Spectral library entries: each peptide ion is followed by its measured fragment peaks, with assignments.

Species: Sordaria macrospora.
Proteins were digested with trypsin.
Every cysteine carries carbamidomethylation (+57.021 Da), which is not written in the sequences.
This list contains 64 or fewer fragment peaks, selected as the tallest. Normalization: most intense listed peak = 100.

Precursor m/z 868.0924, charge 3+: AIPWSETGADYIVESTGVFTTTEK
- m/z:185.128, abundance:8, id:b2
- m/z:185.165, abundance:3, id:int. IV-CO
- m/z:201.123, abundance:10, id:int. VE-CO
- m/z:213.159, abundance:3, id:int. IV
- m/z:229.118, abundance:18, id:int. VE
- m/z:256.145, abundance:11, id:int. PW-CO
- m/z:276.157, abundance:5, id:y2
- m/z:284.139, abundance:16, id:int. PW
- m/z:298.139, abundance:6
- m/z:345.138, abundance:3, id:int. TGAD
- m/z:371.170, abundance:6, id:int. PWS
- m/z:377.203, abundance:12, id:y3
- m/z:456.211, abundance:3
- m/z:478.248, abundance:24, id:y4
- m/z:482.203, abundance:7
- m/z:500.211, abundance:9, id:int. PWSE
- m/z:504.710, abundance:4
- m/z:519.285, abundance:3
- m/z:545.165, abundance:5
- m/z:560.751, abundance:11
- m/z:561.238, abundance:10
- m/z:563.176, abundance:3
- m/z:579.299, abundance:30, id:y5
- m/z:601.258, abundance:7, id:int. PWSET
- m/z:666.347, abundance:8
- m/z:667.365, abundance:3
- m/z:706.264, abundance:3
- m/z:712.300, abundance:3
- m/z:726.369, abundance:72, id:y6
- m/z:729.317, abundance:4
- m/z:779.439, abundance:4
- m/z:801.354, abundance:3
- m/z:825.433, abundance:17, id:y7
- m/z:826.314, abundance:4
- m/z:827.329, abundance:3
- m/z:837.355, abundance:3
- m/z:844.346, abundance:72
- m/z:864.448, abundance:3, id:y8-H2O
- m/z:882.457, abundance:99, id:y8
- m/z:971.388, abundance:4
- m/z:979.401, abundance:4
- m/z:983.501, abundance:43, id:y9
- m/z:989.398, abundance:20
- m/z:991.519, abundance:40
- m/z:1007.411, abundance:100
- m/z:1017.490, abundance:3
- m/z:1028.464, abundance:11, id:b10
- m/z:1034.508, abundance:10
- m/z:1052.521, abundance:6, id:y10-H2O
- m/z:1070.537, abundance:70, id:y10
- m/z:1102.464, abundance:13
- m/z:1120.498, abundance:64
- m/z:1163.543, abundance:13, id:a11
- m/z:1173.517, abundance:6, id:b11-H2O
- m/z:1181.562, abundance:14, id:y11-H2O
- m/z:1191.538, abundance:12, id:b11
- m/z:1192.524, abundance:16
- m/z:1199.581, abundance:67, id:y11
- m/z:1219.561, abundance:20
- m/z:1262.614, abundance:13
- m/z:1280.640, abundance:4, id:y12-H2O
- m/z:1298.652, abundance:44, id:y12
- m/z:1304.646, abundance:13
- m/z:1305.602, abundance:9
Confidence in the match: 99%

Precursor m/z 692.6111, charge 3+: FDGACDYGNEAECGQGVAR
- m/z:155.081, abundance:2
- m/z:158.093, abundance:2, id:y1-NH3
- m/z:172.072, abundance:2, id:int. GN
- m/z:175.119, abundance:11, id:y1
- m/z:183.077, abundance:2, id:int. EA-H2O
- m/z:186.088, abundance:2, id:int. GQ
- m/z:196.505, abundance:8
- m/z:201.087, abundance:7, id:int. EA
- m/z:217.098, abundance:2
- m/z:226.082, abundance:2, id:int. NE-H2O
- m/z:229.129, abundance:2, id:y2-NH3
- m/z:235.109, abundance:3, id:a2
- m/z:243.110, abundance:2, id:int. GQG
- m/z:244.093, abundance:7, id:int. NE
- m/z:246.156, abundance:21, id:y2
- m/z:263.103, abundance:7, id:b2
- m/z:276.063, abundance:4, id:int. CD
- m/z:284.087, abundance:3
- m/z:301.114, abundance:2, id:int. GNE
- m/z:301.813, abundance:14
- m/z:320.125, abundance:11, id:b3
- m/z:335.130, abundance:2
- m/z:345.157, abundance:3
- m/z:345.222, abundance:2, id:y3
- m/z:346.118, abundance:2, id:int. CGQ
- m/z:363.167, abundance:3, id:a4
- m/z:373.151, abundance:3, id:b4-H2O
- m/z:391.162, abundance:7, id:b4
- m/z:402.245, abundance:36, id:y4
- m/z:404.124, abundance:4, id:int. DGAC
- m/z:408.185, abundance:2
- m/z:475.155, abundance:2
- m/z:482.611, abundance:2
- m/z:513.273, abundance:4, id:y5-NH3
- m/z:520.150, abundance:2
- m/z:530.307, abundance:14, id:y5
- m/z:535.194, abundance:2
- m/z:551.194, abundance:3, id:b5
- m/z:565.700, abundance:2
- m/z:570.300, abundance:3, id:y6-NH3
- m/z:579.208, abundance:2
- m/z:587.326, abundance:64, id:y6
- m/z:648.204, abundance:2, id:b6-H2O
- m/z:666.216, abundance:10, id:b6
- m/z:667.231, abundance:3
- m/z:722.206, abundance:4
- m/z:730.329, abundance:4, id:y7-NH3
- m/z:739.235, abundance:4
- m/z:740.227, abundance:2
- m/z:747.356, abundance:100, id:y7
- m/z:811.268, abundance:3, id:b7-H2O
- m/z:829.281, abundance:7, id:b7
- m/z:830.273, abundance:3
- m/z:858.381, abundance:12, id:y8-H2O
- m/z:867.294, abundance:2
- m/z:868.292, abundance:6, id:b8-H2O
- m/z:876.397, abundance:75, id:y8
- m/z:886.297, abundance:3, id:b8
- m/z:947.439, abundance:35, id:y9
- m/z:966.308, abundance:2
- m/z:982.325, abundance:7, id:b9-H2O
- m/z:1000.342, abundance:12, id:b9
- m/z:1076.472, abundance:3, id:y10
- m/z:1129.394, abundance:7, id:b10
Confidence in the match: 99%

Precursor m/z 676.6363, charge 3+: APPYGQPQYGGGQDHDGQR
- m/z:141.098, abundance:78
- m/z:168.064, abundance:7
- m/z:169.097, abundance:35, id:b2
- m/z:175.119, abundance:13, id:y1
- m/z:186.074, abundance:5
- m/z:186.123, abundance:5
- m/z:187.143, abundance:35
- m/z:198.626, abundance:8
- m/z:204.087, abundance:45
- m/z:204.133, abundance:6
- m/z:214.118, abundance:5
- m/z:226.118, abundance:31, id:int. QP
- m/z:233.129, abundance:23, id:int. PY-CO
- m/z:261.123, abundance:16, id:int. PY
- m/z:266.151, abundance:5, id:b3
- m/z:275.171, abundance:13
- m/z:301.790, abundance:5
- m/z:318.144, abundance:11, id:int. PYG
- m/z:335.172, abundance:18
- m/z:360.198, abundance:42, id:y3
- m/z:418.211, abundance:6
- m/z:446.201, abundance:32, id:int. PYGQ
- m/z:475.222, abundance:16, id:y4
- m/z:513.721, abundance:5, id:y10^2
- m/z:543.259, abundance:23
- m/z:570.212, abundance:6
- m/z:595.250, abundance:8, id:y11^2
- m/z:612.283, abundance:41, id:y5
- m/z:614.290, abundance:11, id:b6
- m/z:620.604, abundance:16, id:y17^3
- m/z:647.282, abundance:5
- m/z:652.956, abundance:83, id:y18^3
- m/z:690.283, abundance:6
- m/z:707.809, abundance:77, id:y13^2
- m/z:727.312, abundance:23, id:y6
- m/z:752.323, abundance:8
- m/z:763.324, abundance:13, id:y14-NH3^2
- m/z:768.362, abundance:8
- m/z:800.344, abundance:7, id:y15^2
- m/z:834.377, abundance:10
- m/z:855.378, abundance:6, id:y7
- m/z:881.874, abundance:16, id:y16^2
- m/z:912.383, abundance:8, id:y8
- m/z:920.451, abundance:6
- m/z:921.449, abundance:14
- m/z:921.884, abundance:12, id:y17-NH3^2
- m/z:930.406, abundance:78, id:y17^2
- m/z:930.891, abundance:19
- m/z:969.410, abundance:22, id:y9
- m/z:1026.432, abundance:60, id:y10
- m/z:1055.425, abundance:5
- m/z:1069.551, abundance:7
- m/z:1133.565, abundance:22
- m/z:1135.547, abundance:29
- m/z:1189.490, abundance:48, id:y11
- m/z:1300.525, abundance:19, id:y12-NH3
- m/z:1317.564, abundance:5, id:y12
- m/z:1337.638, abundance:7
- m/z:1338.651, abundance:8
- m/z:1351.639, abundance:27
- m/z:1396.560, abundance:8
- m/z:1414.608, abundance:100, id:y13
- m/z:1569.685, abundance:16
- m/z:2069.966, abundance:7
Confidence in the match: 99%